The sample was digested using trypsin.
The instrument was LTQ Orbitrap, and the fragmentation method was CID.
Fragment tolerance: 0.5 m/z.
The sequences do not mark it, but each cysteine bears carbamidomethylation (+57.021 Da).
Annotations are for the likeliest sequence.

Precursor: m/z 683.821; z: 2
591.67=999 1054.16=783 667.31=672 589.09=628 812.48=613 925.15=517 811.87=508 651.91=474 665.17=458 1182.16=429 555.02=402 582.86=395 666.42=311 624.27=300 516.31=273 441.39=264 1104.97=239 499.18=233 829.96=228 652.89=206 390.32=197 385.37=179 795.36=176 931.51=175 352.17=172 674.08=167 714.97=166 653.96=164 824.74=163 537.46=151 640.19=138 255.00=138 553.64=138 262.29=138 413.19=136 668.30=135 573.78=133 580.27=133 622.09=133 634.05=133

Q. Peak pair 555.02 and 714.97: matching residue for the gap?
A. With a residue mass of 160.03, cysteine (C) with carbamidomethylation matches the gap of 159.95.

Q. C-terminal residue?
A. Lysine (K)

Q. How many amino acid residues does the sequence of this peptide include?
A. Peptide length = 11 residues.

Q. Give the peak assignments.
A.
651.91  y_5
811.87  y_6
925.15  y_7
1054.16  y_8
1182.16  y_9
591.67  y_9^2
555.02  b_5
714.97  b_6
829.96  b_7
634.05  y_5-H2O
652.89  y_5+i

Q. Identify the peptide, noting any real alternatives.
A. AIQELCDFQDK - confident

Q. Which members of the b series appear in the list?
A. b5, b6 and b7.

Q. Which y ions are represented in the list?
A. y5, y6, y7, y8 and y9.

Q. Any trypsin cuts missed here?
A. None.

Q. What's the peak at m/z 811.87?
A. The peak at m/z 811.87 is the ion y_6, which here means the last 6 residues (CDFQDK), charge 1+.